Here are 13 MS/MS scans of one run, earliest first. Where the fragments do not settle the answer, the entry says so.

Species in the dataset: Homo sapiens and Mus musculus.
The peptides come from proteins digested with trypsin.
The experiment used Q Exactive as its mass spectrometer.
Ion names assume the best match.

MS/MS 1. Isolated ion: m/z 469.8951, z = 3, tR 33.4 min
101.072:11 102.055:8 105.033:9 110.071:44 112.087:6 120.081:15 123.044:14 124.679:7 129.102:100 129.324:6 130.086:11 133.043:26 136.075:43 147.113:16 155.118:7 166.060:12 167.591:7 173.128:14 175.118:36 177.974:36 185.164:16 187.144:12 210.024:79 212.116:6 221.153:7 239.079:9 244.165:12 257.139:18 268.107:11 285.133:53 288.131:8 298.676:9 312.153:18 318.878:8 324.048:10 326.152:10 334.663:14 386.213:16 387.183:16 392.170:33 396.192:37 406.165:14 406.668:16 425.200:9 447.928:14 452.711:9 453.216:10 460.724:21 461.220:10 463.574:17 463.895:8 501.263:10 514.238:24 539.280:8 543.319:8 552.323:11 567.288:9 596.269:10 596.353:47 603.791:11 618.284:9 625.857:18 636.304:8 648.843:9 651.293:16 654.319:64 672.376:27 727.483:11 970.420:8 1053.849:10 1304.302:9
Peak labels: 110.071: H immonium, 112.087: R-NH3 immonium, 133.043: C(cam) immonium, 175.118: y1+, 298.676: y6++, 326.152: b6++, 386.213: y4+, 406.165: b7++, 406.668: b7++ isotope, 514.238: b5+, 596.353: y6+, 651.293: b6+
Candidate: ARNGDHC[+57.0215]PLGPGR selected as M+1
Match confidence: tentative, 60%

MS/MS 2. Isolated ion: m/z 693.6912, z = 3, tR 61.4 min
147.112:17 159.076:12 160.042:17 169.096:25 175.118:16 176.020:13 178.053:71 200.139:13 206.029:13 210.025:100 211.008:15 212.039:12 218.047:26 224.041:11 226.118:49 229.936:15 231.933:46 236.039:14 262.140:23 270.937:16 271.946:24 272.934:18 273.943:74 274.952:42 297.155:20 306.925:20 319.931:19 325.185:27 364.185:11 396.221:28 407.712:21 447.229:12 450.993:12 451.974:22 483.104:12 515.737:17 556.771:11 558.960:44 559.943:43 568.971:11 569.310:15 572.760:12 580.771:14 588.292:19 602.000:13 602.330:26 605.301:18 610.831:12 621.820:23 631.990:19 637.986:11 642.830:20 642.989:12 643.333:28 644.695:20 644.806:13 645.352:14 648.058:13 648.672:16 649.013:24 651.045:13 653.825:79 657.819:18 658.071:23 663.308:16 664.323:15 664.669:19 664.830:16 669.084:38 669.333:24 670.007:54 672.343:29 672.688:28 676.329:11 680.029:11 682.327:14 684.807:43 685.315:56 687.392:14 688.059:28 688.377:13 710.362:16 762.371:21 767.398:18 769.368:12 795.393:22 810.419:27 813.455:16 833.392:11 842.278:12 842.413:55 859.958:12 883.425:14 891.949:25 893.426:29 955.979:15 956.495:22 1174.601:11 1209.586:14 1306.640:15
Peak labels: 147.112: y1+, 169.096: b2+, 262.140: y2+, 297.155: b3+, 396.221: b4+, 556.771: y9++, 605.301: y10++, 621.820: y11-CH4SO++, 653.825: y11++, 670.007: y17+++, 672.343: b12++, 710.362: y12++, 810.419: y14-CH4SO++, 842.413: y14++, 859.958: y15-CH4SO++, 891.949: y15++, 955.979: y16++, 1209.586: y10+, 1306.640: y11+
Candidate: APQVYTIPPPKEQM[+15.9949]AKDK plus a sodium ion in place of a proton (+21.982 Da), site not determined
Match confidence: fairly confident, 90%

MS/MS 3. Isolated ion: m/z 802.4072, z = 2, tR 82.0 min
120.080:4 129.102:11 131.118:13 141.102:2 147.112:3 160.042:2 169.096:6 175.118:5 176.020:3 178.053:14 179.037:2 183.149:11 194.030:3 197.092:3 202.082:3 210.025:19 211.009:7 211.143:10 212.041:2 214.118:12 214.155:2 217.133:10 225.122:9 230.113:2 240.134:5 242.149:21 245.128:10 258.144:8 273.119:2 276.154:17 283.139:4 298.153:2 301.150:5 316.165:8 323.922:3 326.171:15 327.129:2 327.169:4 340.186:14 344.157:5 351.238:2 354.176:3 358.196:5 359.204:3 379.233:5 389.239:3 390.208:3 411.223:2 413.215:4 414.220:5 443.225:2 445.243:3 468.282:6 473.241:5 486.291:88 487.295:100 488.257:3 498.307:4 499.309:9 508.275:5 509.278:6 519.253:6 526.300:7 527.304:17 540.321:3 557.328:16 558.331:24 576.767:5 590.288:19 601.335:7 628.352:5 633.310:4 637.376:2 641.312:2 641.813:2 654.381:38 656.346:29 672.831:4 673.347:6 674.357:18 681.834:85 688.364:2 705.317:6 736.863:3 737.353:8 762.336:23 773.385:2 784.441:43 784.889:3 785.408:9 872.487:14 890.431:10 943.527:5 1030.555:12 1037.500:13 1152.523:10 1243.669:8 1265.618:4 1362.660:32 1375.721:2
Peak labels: 120.080: F immonium, 175.118: y1+, 214.155: a2+, 225.122: b2-NH3+, 242.149: b2+, 301.150: internal KGN[+0.9840], 326.171: internal PLD, 390.208: y3+, 473.241: internal PLDF, 519.253: y4+, 576.767: y10++, 590.288: y5+, 601.335: internal PLDFK, 633.310: y11++, 672.831: y12-H2O++, 681.834: y12++, 705.317: y6+, 736.863: y13-H2O++, 737.353: y13-NH3++, 762.336: y7+, 890.431: y8+, 1037.500: y9+, 1152.523: y10+, 1265.618: y11+, 1362.660: y12+
Candidate: LQPLDFKGN[+0.9840]AEQSR
Match confidence: confident, 99%

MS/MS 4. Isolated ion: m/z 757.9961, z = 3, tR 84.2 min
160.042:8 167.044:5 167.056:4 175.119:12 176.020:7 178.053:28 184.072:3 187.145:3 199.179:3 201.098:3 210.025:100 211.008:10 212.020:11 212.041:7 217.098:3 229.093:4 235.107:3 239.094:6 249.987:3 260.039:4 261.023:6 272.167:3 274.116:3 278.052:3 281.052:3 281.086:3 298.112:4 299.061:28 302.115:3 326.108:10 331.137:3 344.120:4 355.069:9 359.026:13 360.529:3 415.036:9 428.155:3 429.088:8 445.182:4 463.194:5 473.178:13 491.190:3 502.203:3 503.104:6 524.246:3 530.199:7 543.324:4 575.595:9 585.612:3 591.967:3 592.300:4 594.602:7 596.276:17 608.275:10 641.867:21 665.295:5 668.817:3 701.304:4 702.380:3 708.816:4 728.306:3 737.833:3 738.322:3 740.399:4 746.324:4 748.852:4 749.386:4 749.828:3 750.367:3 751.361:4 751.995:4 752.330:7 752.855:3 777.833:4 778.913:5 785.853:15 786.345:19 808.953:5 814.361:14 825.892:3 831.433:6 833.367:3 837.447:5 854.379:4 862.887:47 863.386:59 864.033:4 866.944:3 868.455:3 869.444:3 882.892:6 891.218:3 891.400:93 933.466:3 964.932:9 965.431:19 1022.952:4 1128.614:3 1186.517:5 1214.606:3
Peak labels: 175.119: y1+, 201.098: a4+, 229.093: b4+, 326.108: b5-H2O+, 344.120: b5+, 463.194: a6+, 473.178: b6-H2O+, 491.190: b6+, 530.199: b7-H2O+, 596.276: y6+, 608.275: y12++, 665.295: y13++, 708.816: y14++, 737.833: b17++, 751.995: prec-H2O+++, 752.330: prec-NH3+++, 785.853: y16++, 814.361: y17++, 854.379: y18-NH3++, 862.887: y18++, 863.386: y18++ isotope, 882.892: y19-NH3++, 891.400: y19++, 964.932: y20++, 965.431: y20++ isotope
Candidate: GGGGN[+0.9840]FGPGPGSNFRGGSDGYGSGR
Match confidence: confident, 98%

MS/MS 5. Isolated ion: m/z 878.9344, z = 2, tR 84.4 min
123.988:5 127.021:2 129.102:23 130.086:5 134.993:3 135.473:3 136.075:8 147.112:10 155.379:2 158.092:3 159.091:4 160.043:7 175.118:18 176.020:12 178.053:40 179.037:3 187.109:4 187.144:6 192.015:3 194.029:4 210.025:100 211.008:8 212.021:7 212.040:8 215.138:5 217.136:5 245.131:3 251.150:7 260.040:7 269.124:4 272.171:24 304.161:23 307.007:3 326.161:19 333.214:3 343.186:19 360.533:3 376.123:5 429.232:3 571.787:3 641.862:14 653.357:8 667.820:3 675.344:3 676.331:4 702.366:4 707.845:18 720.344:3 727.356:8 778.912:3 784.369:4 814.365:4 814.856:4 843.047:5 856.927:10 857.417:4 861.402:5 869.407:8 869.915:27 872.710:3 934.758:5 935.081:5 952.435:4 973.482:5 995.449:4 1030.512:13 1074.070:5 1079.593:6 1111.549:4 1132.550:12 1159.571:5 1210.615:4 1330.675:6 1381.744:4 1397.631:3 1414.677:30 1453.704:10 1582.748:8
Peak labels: 158.092: y1-NH3+, 159.091: W immonium, 175.118: y1+, 304.161: y2+, 326.161: b2-NH3+, 343.186: b2+, 707.845: y14++, 720.344: y6+, 727.356: b6+, 784.369: b7+, 973.482: y9+, 1030.512: y10+, 1414.677: y14+, 1453.704: b14+, 1582.748: b15+
Candidate: WRPGTEGPGVSISEER
Match confidence: fairly confident, 90%

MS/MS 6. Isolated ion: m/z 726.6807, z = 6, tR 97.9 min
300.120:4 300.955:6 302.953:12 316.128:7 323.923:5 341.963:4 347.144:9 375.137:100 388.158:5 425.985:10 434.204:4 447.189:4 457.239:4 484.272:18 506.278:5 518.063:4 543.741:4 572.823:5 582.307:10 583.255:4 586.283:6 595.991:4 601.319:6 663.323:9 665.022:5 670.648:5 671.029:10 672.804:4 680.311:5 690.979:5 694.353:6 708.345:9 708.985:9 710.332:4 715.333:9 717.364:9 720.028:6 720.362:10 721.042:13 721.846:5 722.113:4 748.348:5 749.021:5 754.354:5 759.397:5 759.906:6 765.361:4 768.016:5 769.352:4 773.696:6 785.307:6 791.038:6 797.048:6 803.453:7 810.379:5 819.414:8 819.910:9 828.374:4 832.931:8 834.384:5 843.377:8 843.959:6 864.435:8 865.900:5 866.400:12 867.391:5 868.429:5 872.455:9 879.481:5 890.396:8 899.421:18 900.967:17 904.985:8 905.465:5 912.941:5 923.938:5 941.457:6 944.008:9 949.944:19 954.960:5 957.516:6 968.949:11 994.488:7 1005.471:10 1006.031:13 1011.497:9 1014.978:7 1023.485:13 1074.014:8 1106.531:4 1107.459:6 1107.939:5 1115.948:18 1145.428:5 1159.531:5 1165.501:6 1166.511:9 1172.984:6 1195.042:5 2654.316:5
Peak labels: 457.239: b5+, 543.741: b10++, 586.283: b6+, 601.319: y10-NH3++, 671.029: y18+++, 715.333: b7+, 759.906: y13++, 843.377: b8+, 872.455: y15++, 900.967: y16++, 905.465: y7+, 957.516: y17++, 1006.031: y18++, 1107.459: b21-NH3++, 1115.948: b21++
Candidate: KGAAEEEQQDSGSEPRGDEDDIPLGPQSNVSLLDQHQHLK selected as M+1
Match confidence: fairly confident, 90%

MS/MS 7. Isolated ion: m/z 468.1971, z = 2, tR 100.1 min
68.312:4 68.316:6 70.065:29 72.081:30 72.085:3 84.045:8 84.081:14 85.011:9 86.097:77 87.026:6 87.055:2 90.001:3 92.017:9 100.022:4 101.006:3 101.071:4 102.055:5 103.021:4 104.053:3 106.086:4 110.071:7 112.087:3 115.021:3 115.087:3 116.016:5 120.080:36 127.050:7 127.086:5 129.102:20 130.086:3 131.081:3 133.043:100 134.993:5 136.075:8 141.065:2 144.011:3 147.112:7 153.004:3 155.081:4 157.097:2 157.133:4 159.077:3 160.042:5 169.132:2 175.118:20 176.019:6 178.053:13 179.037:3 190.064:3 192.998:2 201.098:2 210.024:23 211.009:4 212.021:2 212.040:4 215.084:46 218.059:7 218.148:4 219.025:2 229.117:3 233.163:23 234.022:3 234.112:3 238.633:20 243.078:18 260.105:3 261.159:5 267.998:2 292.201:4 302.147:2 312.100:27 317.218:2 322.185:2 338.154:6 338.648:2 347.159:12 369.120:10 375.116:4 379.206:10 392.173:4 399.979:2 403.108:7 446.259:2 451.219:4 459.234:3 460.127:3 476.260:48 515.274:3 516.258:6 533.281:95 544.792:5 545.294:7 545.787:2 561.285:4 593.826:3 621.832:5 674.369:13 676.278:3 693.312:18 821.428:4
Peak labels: 70.065: P immonium, 72.081: V immonium, 112.087: R-NH3 immonium, 116.016: a1+, 120.080: F immonium, 127.086: internal GP-CO, 133.043: C(cam) immonium, 155.081: internal GP, 175.118: y1+, 190.064: internal C[+57.0215]G-CO, 215.084: a2+, 218.059: internal C[+57.0215]G, 238.633: y4++, 243.078: b2+, 260.105: internal VC[+57.0215], 302.147: internal PGF, 322.185: y2+, 338.648: y6-NH3++, 347.159: y6++, 375.116: a3+, 379.206: y3+, 403.108: b3+, 459.234: y4-NH3+, 460.127: b4+, 476.260: y4+, 516.258: y5-NH3+, 533.281: y5+, 676.278: y6-NH3+, 693.312: y6+
Candidate: C[+39.9949]VC[+57.0215]GPGFR
Match confidence: leaning, 75%

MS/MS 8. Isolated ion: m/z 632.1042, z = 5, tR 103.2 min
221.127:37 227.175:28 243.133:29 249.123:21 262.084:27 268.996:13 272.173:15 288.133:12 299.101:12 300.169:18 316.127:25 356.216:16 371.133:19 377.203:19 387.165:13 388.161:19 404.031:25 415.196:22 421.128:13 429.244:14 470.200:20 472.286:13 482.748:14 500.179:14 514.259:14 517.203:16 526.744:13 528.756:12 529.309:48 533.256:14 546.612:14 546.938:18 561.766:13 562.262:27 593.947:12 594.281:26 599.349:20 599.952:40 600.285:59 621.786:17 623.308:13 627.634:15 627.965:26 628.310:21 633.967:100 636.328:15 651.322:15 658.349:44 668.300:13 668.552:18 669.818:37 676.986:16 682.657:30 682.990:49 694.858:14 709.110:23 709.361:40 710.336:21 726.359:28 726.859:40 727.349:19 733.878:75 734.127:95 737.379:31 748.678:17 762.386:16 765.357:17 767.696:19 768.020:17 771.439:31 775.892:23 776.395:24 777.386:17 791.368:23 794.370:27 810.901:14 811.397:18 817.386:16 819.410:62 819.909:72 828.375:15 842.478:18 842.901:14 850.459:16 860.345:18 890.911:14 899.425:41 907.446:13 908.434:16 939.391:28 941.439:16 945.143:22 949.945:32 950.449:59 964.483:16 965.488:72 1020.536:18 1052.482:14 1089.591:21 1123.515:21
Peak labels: none made
Candidate: none found

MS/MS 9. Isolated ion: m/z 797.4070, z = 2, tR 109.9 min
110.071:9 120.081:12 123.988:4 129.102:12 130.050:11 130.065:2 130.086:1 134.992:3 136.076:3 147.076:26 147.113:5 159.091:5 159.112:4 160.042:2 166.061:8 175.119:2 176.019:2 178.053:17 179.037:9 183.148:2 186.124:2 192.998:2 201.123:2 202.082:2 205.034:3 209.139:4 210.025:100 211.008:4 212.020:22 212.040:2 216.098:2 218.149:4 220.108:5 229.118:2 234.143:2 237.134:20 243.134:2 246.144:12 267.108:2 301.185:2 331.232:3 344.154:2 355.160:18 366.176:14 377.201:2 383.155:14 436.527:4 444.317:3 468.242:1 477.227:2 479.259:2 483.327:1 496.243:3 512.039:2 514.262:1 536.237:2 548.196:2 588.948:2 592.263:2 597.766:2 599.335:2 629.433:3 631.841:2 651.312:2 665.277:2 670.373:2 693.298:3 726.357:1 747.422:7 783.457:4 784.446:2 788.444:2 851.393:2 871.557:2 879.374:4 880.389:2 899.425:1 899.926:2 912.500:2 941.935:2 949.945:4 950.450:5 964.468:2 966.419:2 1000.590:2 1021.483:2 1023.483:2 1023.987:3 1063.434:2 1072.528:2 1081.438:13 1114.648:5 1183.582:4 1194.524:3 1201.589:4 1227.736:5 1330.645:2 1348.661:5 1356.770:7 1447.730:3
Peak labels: 120.081: F immonium, 130.050: y1-NH3+, 147.076: y1+, 229.118: y2-NH3+, 246.144: y2+, 599.335: b5+, 665.277: y6-NH3+, 670.373: b6+, 783.457: b7+, 912.500: b8+, 1183.582: b11-H2O+, 1201.589: b11+, 1330.645: b12-H2O+, 1348.661: b12+, 1447.730: b13+
Candidate: VKEIEAIESDSFVQ
Match confidence: confident, 99%

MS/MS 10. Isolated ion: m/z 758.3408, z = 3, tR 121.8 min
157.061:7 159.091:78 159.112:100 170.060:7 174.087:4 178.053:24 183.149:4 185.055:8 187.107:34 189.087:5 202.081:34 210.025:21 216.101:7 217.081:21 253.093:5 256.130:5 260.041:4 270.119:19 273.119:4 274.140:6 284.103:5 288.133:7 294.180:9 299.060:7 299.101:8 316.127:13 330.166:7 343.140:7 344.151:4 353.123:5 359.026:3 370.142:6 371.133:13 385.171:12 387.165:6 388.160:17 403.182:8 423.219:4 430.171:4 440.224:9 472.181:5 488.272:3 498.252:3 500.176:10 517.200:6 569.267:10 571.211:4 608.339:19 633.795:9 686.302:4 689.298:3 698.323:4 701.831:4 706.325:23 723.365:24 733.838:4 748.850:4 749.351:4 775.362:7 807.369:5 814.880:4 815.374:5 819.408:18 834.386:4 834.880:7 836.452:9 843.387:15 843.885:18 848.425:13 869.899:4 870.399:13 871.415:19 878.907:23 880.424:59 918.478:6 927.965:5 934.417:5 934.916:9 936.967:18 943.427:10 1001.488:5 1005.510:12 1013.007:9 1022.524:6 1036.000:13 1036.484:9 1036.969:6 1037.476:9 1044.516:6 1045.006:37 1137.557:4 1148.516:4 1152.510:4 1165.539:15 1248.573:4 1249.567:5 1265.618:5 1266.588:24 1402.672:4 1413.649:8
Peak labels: 159.091: W immonium, 159.112: internal SV-CO, 174.087: a2+, 185.055: b2-NH3+, 187.107: internal SV, 202.081: b2+, 253.093: y2-NH3+, 270.119: y2+, 273.119: internal GNT, 288.133: internal WE-CO, 316.127: internal WE, 371.133: b3-NH3+, 387.165: internal WEA, 388.160: b3+, 430.171: internal NWE, 440.224: y4+, 500.176: b4-NH3+, 517.200: b4+, 569.267: y5+, 571.211: b5-NH3+, 633.795: y11++, 689.298: y6-NH3+, 698.323: y12-H2O++, 706.325: y6+, 748.850: y13-H2O++, 749.351: y13-H2O++ isotope, 814.880: y14++, 815.374: y14++ isotope, 819.408: y7+, 834.386: y15-H2O++, 834.880: y15-NH3++, 843.387: y15++, 843.885: y15++ isotope, 869.899: y16-H2O++, 870.399: y16-NH3++, 878.907: y16++, 918.478: y8+, 934.417: y17-H2O++, 934.916: y17-NH3++, 943.427: y17++, 1005.510: y9+, 1148.516: y10-NH3+, 1165.539: y10+, 1248.573: y11-H2O+, 1249.567: y11-NH3+, 1266.588: y11+, 1413.649: y12+
Candidate: SNWEAGNTFTC[+57.0215]SVLHEGLHN
Match confidence: confident, 99%

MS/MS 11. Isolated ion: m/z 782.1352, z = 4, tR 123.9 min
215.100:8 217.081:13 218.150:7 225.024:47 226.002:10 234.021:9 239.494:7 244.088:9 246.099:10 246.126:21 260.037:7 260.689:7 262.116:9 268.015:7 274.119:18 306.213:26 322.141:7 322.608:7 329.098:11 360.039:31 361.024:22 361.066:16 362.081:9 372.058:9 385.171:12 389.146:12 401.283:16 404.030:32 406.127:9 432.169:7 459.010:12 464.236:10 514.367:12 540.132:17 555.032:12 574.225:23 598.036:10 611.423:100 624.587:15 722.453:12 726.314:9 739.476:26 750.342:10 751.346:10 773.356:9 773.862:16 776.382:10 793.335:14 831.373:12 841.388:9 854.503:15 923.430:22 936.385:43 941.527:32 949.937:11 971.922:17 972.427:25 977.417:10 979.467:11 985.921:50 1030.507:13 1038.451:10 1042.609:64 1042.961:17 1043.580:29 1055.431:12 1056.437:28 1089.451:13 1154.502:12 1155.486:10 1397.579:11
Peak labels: 246.126: a2+, 274.119: b2+, 306.213: y5++, 389.146: b3+, 401.283: y3+, 432.169: internal TSDQ, 514.367: y4+, 574.225: b5+, 611.423: y5+, 624.587: b16+++, 722.453: y6-NH3+, 739.476: y6+, 793.335: b13++, 854.503: y7+, 936.385: b16++, 941.527: y8+, 985.921: b17++
Candidate: C[+57.0215]LDGQPMKC[+57.0215]NLHMN[+0.9840]GNVITSDQPILLR
Match confidence: leaning, 65%
Could also be: C[+57.0215]LDGQPMKC[+57.0215]NLHMNGN[+0.9840]VITSDQPILLR - doubtful, 15%; C[+57.0215]LDGQPMKC[+57.0215]NLHMNGNVITSDQPILLR selected as M+1 - doubtful, 5%
The 1 Da shift has two readings: isotope or deamidation.

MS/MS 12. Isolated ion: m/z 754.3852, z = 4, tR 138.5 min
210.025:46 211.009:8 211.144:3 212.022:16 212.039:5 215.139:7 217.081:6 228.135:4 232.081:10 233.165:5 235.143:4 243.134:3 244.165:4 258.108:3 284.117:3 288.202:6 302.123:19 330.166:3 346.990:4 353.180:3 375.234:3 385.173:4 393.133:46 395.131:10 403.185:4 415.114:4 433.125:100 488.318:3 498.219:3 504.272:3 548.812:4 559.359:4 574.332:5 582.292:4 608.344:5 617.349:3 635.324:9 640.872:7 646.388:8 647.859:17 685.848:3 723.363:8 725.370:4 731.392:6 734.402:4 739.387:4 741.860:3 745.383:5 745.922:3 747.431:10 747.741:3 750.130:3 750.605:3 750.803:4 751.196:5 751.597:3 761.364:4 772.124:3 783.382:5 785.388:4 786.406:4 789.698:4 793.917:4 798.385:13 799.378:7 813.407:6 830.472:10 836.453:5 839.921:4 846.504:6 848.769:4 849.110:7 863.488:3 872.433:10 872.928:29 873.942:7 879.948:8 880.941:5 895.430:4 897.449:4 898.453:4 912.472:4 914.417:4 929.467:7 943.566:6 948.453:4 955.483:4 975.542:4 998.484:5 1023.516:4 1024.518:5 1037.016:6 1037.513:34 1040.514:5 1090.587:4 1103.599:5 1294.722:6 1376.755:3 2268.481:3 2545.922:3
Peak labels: 258.108: b3+, 353.180: b4-H2O+, 375.234: y3+, 488.318: y4+, 559.359: y5+, 646.388: y6+, 747.431: y7+, 793.917: y16-H2O++, 813.407: b8+, 846.504: y8+, 879.948: y18++, 912.472: b9+, 975.542: y9+, 1040.514: b11+, 1103.599: y11+
Candidate: EAGLLEEAVAGSGAPGEVDSAGAEVTSALLSR selected as M+1
Match confidence: fairly confident, 90%

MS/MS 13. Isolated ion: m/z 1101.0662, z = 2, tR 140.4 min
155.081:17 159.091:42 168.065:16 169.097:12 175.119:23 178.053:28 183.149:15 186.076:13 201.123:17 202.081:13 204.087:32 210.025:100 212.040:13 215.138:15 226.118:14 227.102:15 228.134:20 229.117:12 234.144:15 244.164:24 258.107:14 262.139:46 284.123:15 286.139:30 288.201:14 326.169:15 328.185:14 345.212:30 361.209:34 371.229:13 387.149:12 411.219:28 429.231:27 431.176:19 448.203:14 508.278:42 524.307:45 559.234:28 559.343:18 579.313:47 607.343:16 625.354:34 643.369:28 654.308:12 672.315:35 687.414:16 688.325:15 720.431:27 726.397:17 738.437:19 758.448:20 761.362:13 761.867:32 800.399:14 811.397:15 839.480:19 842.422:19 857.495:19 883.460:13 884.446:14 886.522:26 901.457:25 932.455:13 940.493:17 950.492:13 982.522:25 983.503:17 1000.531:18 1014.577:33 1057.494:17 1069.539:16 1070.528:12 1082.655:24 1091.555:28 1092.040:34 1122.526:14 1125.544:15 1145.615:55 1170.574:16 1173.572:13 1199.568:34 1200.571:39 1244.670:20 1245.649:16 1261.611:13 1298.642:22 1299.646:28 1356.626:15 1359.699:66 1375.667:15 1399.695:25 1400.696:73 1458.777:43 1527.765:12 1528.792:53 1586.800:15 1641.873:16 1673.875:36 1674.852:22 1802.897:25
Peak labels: 175.119: y1+, 201.123: a2+, 229.117: b2+, 286.139: b3+, 288.201: y2+, 687.414: y6+, 758.448: y7+, 842.422: b8+, 886.522: y8+, 1014.577: y9+, 1092.040: prec-H2O++, 1145.615: y10+, 1244.670: y11+, 1359.699: y12+, 1458.777: y13+, 1673.875: y15+, 1802.897: y16+
Candidate: N[+0.9840]LGIESQVDVMQQATNAILR
Match confidence: fairly confident, 90%